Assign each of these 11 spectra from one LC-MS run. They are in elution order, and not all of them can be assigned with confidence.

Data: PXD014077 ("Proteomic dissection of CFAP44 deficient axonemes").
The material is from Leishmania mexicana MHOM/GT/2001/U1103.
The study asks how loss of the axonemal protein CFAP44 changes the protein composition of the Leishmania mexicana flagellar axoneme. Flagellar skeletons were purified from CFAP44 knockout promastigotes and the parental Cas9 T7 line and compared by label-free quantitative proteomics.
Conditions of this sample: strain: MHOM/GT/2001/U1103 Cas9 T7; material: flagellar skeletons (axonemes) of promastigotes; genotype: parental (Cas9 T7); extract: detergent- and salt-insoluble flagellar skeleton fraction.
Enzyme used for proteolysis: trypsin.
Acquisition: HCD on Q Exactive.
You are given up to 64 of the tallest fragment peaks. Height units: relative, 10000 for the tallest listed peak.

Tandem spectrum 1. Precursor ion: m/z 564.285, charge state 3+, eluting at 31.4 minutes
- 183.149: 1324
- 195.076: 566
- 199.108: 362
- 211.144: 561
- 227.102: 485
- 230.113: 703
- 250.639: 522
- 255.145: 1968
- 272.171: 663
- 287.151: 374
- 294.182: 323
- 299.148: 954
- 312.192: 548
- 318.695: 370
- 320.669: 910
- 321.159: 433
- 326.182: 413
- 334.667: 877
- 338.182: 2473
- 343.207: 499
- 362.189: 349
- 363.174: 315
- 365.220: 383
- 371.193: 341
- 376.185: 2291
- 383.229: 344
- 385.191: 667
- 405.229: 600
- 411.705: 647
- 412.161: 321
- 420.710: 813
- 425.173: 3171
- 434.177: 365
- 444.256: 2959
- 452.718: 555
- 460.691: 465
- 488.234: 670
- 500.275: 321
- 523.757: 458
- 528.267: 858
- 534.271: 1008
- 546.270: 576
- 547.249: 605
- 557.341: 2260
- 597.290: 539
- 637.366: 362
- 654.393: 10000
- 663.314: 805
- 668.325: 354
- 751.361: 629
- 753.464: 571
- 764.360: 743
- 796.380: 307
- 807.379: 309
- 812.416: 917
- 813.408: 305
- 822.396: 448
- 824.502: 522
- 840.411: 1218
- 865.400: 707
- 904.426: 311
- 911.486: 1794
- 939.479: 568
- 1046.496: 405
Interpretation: FRSHS(ph)ATAVPLTAPR - 95%
Elemental formula: C71H116N23O23P
Peak annotations: 654.393 is y6 | 425.173 is b7-H2O++ | 444.256 is y4 | 557.341 is y5 | 255.145 is y2-NH3 | 183.149 is internal PL-CO | 840.411 is b8-H3PO4 | 299.148 is b5-H3PO4++ | 334.667 is b6-H3PO4++ | 528.267 is b4 | 420.710 is b8-H3PO4++ | 385.191 is b7-H3PO4++ | 272.171 is y2 | 753.464 is y7 | 939.479 is b9-H3PO4 | 211.144 is internal PL | 312.192 is internal PLT | 597.290 is b5-H3PO4 | 824.502 is y8 | 343.207 is y3 | 460.691 is b8-H2O++ | 326.182 is y3-NH3 | 287.151 is b2-NH3 | 318.695 is y6-H2O++ | 434.177 is b7++ | 637.366 is y6-NH3 | 668.325 is b6-H3PO4 | 383.229 is internal PLTA | 294.182 is internal PLT-H2O | 500.275 is a4

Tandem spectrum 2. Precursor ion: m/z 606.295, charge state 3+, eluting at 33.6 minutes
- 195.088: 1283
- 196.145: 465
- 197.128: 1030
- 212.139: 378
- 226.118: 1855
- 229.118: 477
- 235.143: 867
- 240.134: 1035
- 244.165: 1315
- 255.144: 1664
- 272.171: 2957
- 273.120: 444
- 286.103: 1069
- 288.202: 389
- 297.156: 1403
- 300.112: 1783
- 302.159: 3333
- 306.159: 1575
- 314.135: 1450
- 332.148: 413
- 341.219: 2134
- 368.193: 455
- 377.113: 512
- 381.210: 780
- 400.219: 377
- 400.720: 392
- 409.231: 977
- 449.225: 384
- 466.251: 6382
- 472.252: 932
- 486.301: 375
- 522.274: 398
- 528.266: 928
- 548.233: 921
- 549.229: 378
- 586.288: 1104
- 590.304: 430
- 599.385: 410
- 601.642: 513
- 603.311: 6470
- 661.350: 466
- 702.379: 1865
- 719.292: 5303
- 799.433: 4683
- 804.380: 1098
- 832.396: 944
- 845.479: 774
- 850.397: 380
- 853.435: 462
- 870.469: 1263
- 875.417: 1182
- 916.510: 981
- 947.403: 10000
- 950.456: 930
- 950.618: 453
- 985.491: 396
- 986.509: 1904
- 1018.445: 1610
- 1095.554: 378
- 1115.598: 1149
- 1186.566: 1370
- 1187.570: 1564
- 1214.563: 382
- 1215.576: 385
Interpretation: C(pyrocam)RFTGNLDAPVHGHPR - 75%
Peak annotations: 947.403 is b8 | 603.311 is y5 | 466.251 is y4 | 719.292 is b6 | 799.433 is y7 | 302.159 is y5++ | 272.171 is y2 | 702.379 is y6 | 300.112 is b2 | 255.144 is y2-NH3 | 1018.445 is b9 | 1187.570 is a11 M+1 | 1186.566 is a11 | 195.088 is internal HG | 870.469 is y8 | 586.288 is y5-NH3 | 197.128 is internal PV | 409.231 is y3 | 528.266 is internal PVHGH | 548.233 is b4 | 229.118 is internal LD | 853.435 is y8-NH3 | 273.120 is internal TGN | 332.148 is internal HGH | 985.491 is y9 | 1215.576 is b11 M+1 | 449.225 is y4-NH3 | 1214.563 is b11 | 400.219 is y7++

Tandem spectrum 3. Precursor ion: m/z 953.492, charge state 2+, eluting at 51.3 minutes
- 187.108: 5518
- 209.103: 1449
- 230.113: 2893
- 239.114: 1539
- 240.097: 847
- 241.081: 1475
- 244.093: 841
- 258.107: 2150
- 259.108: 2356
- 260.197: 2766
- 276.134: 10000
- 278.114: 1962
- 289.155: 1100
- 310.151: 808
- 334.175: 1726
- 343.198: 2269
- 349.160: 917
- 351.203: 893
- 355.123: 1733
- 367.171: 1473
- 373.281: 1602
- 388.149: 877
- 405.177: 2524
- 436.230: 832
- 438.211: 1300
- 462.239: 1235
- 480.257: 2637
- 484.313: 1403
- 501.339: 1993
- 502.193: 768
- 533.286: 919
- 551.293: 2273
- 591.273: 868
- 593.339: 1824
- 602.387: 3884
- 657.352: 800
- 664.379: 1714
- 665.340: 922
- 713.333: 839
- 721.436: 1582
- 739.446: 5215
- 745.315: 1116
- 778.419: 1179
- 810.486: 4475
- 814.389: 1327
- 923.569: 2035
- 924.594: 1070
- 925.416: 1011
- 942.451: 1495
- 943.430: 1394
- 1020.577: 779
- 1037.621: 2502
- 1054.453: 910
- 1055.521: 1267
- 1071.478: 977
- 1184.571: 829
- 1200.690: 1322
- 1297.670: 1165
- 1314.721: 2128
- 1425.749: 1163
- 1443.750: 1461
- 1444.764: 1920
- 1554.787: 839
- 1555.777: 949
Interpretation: SVFQENYNLAHTQLLK with an M+1 precursor - 85%
Elemental formula: C86H133N23O26
Peak annotations: 276.134 is internal FQ | 187.108 is b2 | 739.446 is y6 | 810.486 is y7 | 602.387 is y5 | 230.113 is internal TQ | 260.197 is y2 | 480.257 is internal HTQL | 405.177 is internal FQE | 1037.621 is y9 | 343.198 is internal TQL | 258.107 is internal QE | 1314.721 is y11 | 923.569 is y8 | 501.339 is y4 | 278.114 is internal NY | 1444.764 is y12 M+1 | 334.175 is b3 | 373.281 is y3 | 721.436 is y6-H2O | 239.114 is internal HT | 367.171 is internal HTQ | 1443.750 is y12 | 209.103 is internal AH | 484.313 is y4-NH3 | 814.389 is b14-H2O++ | 1200.690 is y10 | 438.211 is internal AHTQ | 462.239 is b4 | 1297.670 is y11-NH3 | 1425.749 is y12-H2O | 349.160 is internal HTQ-H2O | 591.273 is b5 | 240.097 is internal QE-H2O | 244.093 is internal EN | 1554.787 is y13-NH3 | 436.230 is internal NLAH | 310.151 is internal AHT | 1020.577 is y9-NH3

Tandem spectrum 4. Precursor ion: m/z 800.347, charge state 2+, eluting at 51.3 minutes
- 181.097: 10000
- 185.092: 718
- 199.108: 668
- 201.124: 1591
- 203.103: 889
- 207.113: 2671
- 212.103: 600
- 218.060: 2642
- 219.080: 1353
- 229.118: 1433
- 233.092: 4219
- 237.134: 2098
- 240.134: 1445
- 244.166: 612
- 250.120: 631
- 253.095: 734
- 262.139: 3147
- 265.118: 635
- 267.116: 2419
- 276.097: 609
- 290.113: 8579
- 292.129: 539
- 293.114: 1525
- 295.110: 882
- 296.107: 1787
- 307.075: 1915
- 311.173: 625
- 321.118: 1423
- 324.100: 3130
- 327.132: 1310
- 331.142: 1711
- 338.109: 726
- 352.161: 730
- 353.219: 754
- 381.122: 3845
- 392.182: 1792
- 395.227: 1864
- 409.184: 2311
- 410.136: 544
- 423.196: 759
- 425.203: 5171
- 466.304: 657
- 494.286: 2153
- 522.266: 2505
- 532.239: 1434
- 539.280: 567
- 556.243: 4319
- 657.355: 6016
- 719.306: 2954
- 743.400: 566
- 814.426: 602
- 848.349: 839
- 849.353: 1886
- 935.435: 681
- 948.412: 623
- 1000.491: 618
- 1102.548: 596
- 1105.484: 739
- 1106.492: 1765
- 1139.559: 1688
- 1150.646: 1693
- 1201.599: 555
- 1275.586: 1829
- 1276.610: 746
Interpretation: YC(cam)GLGTVEYMYDK with an M+1 precursor - 99%
Elemental formula: C71H103N15O23S2
Peak annotations: 425.203 is y3 | 556.243 is y4 | 381.122 is b3 | 262.139 is y2 | 324.100 is b2 | 719.306 is y5 | 849.353 is y6 M+1 | 1275.586 is y11 | 392.182 is internal VEY | 296.107 is a2 | 1106.492 is y9 M+1 | 331.142 is internal C(cam)GL | 848.349 is y6 | 1105.484 is y9 | 410.136 is internal MYD

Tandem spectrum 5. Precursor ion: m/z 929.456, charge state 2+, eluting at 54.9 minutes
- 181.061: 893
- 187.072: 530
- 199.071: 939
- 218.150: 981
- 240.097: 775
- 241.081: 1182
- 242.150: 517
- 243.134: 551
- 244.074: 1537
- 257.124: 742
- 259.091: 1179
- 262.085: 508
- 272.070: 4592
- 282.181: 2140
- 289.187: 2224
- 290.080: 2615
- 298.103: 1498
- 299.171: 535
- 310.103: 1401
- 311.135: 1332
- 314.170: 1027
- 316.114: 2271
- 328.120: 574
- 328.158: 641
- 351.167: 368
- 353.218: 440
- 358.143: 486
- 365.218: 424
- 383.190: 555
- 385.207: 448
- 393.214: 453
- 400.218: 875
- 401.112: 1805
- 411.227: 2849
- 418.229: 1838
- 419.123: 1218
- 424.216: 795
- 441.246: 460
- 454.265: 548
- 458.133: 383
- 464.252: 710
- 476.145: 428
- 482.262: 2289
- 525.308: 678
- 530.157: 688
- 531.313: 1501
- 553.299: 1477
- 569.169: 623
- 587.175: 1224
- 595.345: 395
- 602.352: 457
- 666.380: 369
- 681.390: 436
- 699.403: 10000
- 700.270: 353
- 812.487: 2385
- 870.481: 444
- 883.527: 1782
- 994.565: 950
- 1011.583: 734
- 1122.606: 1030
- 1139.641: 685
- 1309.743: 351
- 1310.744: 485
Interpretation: EC(cam)EEGLQQALPALEAAK with an M+1 precursor - 99%
Elemental formula: C78H129N21O29S
Peak annotations: 699.403 is y7 | 272.070 is b2-H2O | 290.080 is b2 | 812.487 is y8 | 482.262 is internal PALEA | 316.114 is internal EEG | 289.187 is y3 | 282.181 is internal ALP | 418.229 is y4 | 401.112 is b3-H2O | 883.527 is y9 | 531.313 is y5 | 298.103 is internal EEG-H2O | 553.299 is internal PALEAA | 587.175 is b5-H2O | 419.123 is b3 | 241.081 is internal EE-H2O | 259.091 is internal EE | 1122.606 is y11-NH3 | 314.170 is internal ALE | 218.150 is y2 | 994.565 is y10-NH3 | 400.218 is y4-H2O | 257.124 is internal QQ | 1011.583 is y10 | 530.157 is b4-H2O | 1139.641 is y11 | 243.134 is internal LE | 299.171 is internal GLQ | 187.072 is internal EG | 242.150 is internal LQ | 262.085 is a2 | 1310.744 is y13 M+1 | 441.246 is internal LQQA | 602.352 is y6 | 385.207 is internal ALEA | 353.218 is internal ALPA | 681.390 is y7-H2O | 476.145 is internal C(cam)EEG | 1309.743 is y13

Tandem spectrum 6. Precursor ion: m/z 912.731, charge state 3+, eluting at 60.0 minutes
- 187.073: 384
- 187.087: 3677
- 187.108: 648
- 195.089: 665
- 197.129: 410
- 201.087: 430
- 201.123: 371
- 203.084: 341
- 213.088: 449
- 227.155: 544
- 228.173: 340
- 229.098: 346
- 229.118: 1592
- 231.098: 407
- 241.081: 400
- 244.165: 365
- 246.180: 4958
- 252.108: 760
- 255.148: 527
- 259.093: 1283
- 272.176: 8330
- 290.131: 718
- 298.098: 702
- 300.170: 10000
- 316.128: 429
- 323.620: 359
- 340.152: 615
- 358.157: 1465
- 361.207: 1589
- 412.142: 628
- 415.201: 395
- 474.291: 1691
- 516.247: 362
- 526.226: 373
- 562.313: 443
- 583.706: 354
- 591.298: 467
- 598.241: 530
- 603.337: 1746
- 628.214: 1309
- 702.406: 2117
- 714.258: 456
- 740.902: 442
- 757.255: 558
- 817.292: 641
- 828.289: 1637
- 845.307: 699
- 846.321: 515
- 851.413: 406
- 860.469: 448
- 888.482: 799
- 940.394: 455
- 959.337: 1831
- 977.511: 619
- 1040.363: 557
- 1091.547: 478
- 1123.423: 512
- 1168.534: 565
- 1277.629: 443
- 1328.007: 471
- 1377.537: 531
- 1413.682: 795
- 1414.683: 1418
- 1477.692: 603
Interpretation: LWMAESEC(cam)HNPDTM(ox)EWVEIDVK with an M+1 precursor - 80% or LWMAESEC(cam)HN(deam)PDTM(ox)EWVEIDVK - 5%
Peak annotations for the first candidate: 300.170 is b2 | 272.176 is a2 | 246.180 is y2 | 702.406 is y6 | 603.337 is y5 | 474.291 is y4 | 229.118 is internal VE | 361.207 is y3 | 1414.683 is y12-CH4SO M+1 | 888.482 is y7 | 1413.682 is y12-CH4SO | 252.108 is internal HN | 298.098 is internal C(cam)H | 412.142 is internal C(cam)HN | 1477.692 is y12 | 213.088 is internal PD | 201.087 is internal AE | 316.128 is internal EW | 415.201 is internal EWV | 201.123 is internal VE-CO | 203.084 is internal MA

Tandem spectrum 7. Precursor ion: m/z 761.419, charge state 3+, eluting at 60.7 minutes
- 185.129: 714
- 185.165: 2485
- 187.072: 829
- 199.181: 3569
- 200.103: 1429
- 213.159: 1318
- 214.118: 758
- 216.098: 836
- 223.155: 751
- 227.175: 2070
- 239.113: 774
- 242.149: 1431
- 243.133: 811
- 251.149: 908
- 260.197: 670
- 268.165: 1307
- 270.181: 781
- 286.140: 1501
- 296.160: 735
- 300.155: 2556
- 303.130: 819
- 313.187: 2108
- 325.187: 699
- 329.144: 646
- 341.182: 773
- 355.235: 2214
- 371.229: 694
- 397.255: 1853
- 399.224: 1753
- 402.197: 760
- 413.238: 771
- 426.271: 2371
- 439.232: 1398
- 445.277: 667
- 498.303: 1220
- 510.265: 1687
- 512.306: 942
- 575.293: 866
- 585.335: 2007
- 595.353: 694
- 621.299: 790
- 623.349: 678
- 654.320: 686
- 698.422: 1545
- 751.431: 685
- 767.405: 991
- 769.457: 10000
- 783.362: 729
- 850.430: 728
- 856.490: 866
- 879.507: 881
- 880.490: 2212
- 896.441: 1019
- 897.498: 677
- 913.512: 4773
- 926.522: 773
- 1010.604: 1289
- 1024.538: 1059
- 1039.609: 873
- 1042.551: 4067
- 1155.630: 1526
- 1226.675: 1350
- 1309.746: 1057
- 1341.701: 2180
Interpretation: LLQAISTNVDAIEGSALSTHIK with an M+1 precursor - 95%
Elemental formula: C99H169N27O34
Peak annotations: 769.457 is y7 | 913.512 is y9 | 1042.551 is y10 | 199.181 is a2 | 300.155 is internal DAI | 426.271 is b4 | 355.235 is b3 | 1341.701 is y13 | 313.187 is internal LQA | 227.175 is b2 | 585.335 is y5 | 397.255 is y3 | 399.224 is internal VDAI | 698.422 is y6 | 1155.630 is y11 | 286.140 is internal VDA | 242.149 is internal LQ | 200.103 is internal QA | 439.232 is internal LSTH | 1226.675 is y12 | 498.303 is y4 | 1024.538 is y10-H2O | 251.149 is internal HI | 856.490 is y8 | 216.098 is internal TN | 187.072 is internal DA | 303.130 is internal STN | 243.133 is internal IE | 239.113 is internal TH | 402.197 is internal STNV | 214.118 is internal NV | 223.155 is internal HI-CO | 185.129 is internal AI | 260.197 is y2 | 329.144 is internal NVD

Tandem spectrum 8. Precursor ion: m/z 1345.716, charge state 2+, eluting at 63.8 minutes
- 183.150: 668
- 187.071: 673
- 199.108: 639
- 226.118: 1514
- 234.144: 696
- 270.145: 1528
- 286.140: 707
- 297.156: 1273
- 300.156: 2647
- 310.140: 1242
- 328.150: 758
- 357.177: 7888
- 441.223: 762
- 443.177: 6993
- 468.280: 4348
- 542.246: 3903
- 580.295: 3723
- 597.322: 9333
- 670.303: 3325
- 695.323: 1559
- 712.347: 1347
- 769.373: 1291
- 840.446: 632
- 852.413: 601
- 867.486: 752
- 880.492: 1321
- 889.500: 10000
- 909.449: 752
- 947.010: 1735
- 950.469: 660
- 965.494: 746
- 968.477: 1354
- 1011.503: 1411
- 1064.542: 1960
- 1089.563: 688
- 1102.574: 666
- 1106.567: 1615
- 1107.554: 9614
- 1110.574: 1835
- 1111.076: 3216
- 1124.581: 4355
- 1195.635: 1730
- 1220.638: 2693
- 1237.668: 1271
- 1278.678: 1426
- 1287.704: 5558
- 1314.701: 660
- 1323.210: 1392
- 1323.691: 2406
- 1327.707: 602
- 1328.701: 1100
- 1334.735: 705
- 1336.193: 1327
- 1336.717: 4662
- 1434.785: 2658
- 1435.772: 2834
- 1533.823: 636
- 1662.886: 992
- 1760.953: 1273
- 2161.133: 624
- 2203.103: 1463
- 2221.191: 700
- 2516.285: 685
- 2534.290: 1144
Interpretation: DAIGLPTEDVQVTLLPTTIDEHRR with an M+1 precursor - 99%
Elemental formula: C116H193N33O40
Peak annotations: 889.500 is y15++ | 1107.554 is y9-NH3 | 597.322 is y4 | 357.177 is b4 | 443.177 is internal PTED | 1287.704 is y23++ | 1336.717 is prec-NH3++ | 1124.581 is y9 | 468.280 is y3 | 542.246 is internal PTEDV | 580.295 is y4-NH3 | 670.303 is internal PTEDVQ | 1111.076 is y19++ M+1 | 1434.785 is y12-NH3 | 300.156 is b3 | 1110.574 is y19++ | 947.010 is y16++ | 1195.635 is y21++ | 1106.567 is y9-H2O | 695.323 is y5-NH3 | 1278.678 is y23-H2O++ | 1011.503 is b10 | 712.347 is y5 | 1336.193 is prec-H2O++ | 880.492 is y15-H2O++ | 1760.953 is y15-NH3 | 1237.668 is y10 | 310.140 is internal PTE-H2O | 1662.886 is b16 | 328.150 is internal PTE | 909.449 is y7-NH3 | 187.071 is b2 | 199.108 is internal PT | 1533.823 is y13-NH3

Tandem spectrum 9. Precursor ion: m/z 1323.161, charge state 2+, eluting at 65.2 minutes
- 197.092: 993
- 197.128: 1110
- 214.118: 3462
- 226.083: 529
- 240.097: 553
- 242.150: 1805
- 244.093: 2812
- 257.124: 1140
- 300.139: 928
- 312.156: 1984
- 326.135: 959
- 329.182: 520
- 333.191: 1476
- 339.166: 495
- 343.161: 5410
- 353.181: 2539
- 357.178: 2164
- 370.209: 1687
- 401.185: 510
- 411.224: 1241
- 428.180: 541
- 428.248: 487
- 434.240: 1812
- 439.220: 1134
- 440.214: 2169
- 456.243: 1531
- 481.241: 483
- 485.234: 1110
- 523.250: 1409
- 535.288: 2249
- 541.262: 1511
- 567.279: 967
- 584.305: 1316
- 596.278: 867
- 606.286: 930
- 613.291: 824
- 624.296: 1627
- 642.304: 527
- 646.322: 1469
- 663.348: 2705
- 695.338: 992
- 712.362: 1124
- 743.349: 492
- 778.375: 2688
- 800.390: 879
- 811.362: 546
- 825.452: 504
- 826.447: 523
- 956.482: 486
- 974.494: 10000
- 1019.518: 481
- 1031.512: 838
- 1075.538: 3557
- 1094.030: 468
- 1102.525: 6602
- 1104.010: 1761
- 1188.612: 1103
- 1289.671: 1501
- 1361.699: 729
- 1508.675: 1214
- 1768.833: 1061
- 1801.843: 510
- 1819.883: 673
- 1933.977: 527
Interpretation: VNELQQLQDDTATLTPVDQTTWK with an M+1 precursor - 99%
Elemental formula: C114H182N30O42
Peak annotations: 974.494 is y8 | 343.161 is b3 | 1075.538 is y9 | 214.118 is b2 | 244.093 is internal NE | 663.348 is y5 | 778.375 is y6 | 535.288 is y4 | 440.214 is internal PVDQ | 357.178 is internal NEL | 312.156 is internal PVD | 434.240 is y3 | 242.150 is internal LQ | 370.209 is internal LQQ | 456.243 is b4 | 541.262 is internal PVDQT | 1289.671 is y11 | 333.191 is y2 | 646.322 is y5-NH3 | 584.305 is b5 | 257.124 is internal QQ | 439.220 is b4-NH3 | 712.362 is b6 | 197.128 is internal PV | 485.234 is internal NELQ | 1188.612 is y10 | 197.092 is b2-NH3 | 695.338 is b6-NH3 | 567.279 is b5-NH3 | 326.135 is b3-NH3 | 1819.883 is y16 | 226.083 is internal NE-H2O | 1801.843 is y16-H2O | 825.452 is b7 | 339.166 is internal NEL-H2O | 428.248 is a4 | 956.482 is y8-H2O

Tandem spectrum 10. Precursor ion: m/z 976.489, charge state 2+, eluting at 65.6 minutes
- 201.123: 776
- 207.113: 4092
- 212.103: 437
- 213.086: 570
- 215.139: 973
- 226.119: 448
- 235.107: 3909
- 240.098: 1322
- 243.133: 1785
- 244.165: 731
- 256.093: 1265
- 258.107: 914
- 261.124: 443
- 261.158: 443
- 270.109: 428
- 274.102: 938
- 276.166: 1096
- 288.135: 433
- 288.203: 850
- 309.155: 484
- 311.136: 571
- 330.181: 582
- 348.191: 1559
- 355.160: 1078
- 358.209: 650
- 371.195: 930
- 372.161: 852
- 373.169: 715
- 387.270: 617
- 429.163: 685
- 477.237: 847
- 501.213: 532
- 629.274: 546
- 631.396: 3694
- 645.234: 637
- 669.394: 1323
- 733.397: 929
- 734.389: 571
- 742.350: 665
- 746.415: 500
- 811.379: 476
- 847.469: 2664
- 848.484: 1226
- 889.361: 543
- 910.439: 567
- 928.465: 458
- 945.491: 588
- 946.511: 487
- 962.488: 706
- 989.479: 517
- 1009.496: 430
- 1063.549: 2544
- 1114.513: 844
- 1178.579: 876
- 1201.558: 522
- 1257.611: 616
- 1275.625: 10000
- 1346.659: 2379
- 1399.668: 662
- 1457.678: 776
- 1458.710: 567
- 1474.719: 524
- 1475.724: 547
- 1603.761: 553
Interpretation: SFLEQAPDTDTDMLVLR with an M+1 precursor - 90%
Elemental formula: C84H135N21O30S
Peak annotations: 1275.625 is y11 | 207.113 is a2 | 235.107 is b2 | 631.396 is y5 | 847.469 is y7 | 1063.549 is y9 | 1346.659 is y12 | 243.133 is internal LE | 348.191 is b3 | 240.098 is internal EQ-H2O | 215.139 is internal LE-CO | 371.195 is internal LEQ | 258.107 is internal EQ | 1178.579 is y10 | 288.203 is y2 | 477.237 is b4 | 962.488 is y8 | 429.163 is internal PDTD | 645.234 is internal PDTDTD | 387.270 is y3 | 1257.611 is y11-H2O | 330.181 is b3-H2O | 213.086 is internal PD | 1603.761 is y14 | 1475.724 is y13 M+1 | 1474.719 is y13 | 746.415 is y6 | 261.158 is internal FL

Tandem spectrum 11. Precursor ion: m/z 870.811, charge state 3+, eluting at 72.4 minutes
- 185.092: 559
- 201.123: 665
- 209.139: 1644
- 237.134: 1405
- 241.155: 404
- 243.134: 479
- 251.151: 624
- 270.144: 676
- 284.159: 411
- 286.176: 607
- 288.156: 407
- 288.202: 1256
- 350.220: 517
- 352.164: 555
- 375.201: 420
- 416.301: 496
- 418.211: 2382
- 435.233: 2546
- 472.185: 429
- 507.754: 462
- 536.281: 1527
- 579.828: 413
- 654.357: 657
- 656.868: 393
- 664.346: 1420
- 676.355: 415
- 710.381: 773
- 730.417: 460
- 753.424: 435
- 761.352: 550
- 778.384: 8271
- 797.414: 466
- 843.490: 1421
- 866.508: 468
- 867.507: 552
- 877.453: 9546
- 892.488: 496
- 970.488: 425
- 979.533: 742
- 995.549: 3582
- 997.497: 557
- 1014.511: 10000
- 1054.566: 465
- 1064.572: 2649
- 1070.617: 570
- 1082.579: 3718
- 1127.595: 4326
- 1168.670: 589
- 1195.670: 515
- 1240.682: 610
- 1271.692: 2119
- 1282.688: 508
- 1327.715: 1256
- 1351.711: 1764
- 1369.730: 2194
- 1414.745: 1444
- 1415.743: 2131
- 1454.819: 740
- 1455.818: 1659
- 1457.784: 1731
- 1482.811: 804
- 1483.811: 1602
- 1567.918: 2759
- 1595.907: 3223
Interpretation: TAIPRDVLESISSLLHVNQTPYR with an M+1 precursor - 99%
Elemental formula: C115H189N33O36
Peak annotations: 1014.511 is y8 | 877.453 is y7 | 778.384 is y6 | 1127.595 is y9 | 1082.579 is b10 | 995.549 is b9 | 1595.907 is b15 | 1064.572 is b10-H2O | 435.233 is y3 | 418.211 is y3-NH3 | 1369.730 is b13 | 1415.743 is y12 M+1 | 1351.711 is b13-H2O | 1455.818 is a14 M+1 | 209.139 is internal HV-CO | 1483.811 is b14 M+1 | 536.281 is y4 | 1414.745 is y12 | 664.346 is y5 | 237.134 is internal HV | 1327.715 is y11 | 1482.811 is b14 | 710.381 is internal PRDVLE | 1454.819 is a14 | 270.144 is internal SIS-H2O | 201.123 is internal SI | 654.357 is b6 | 251.151 is internal LH | 1240.682 is y10 | 286.176 is b3 | 997.497 is y8-NH3 | 867.507 is b8 M+1 | 761.352 is y6-NH3 | 350.220 is internal LHV | 1195.670 is b11 | 1282.688 is b12 | 243.134 is internal LE | 866.508 is b8 | 507.754 is y8++ | 753.424 is b7 | 676.355 is b13-H2O++ | 288.156 is internal SIS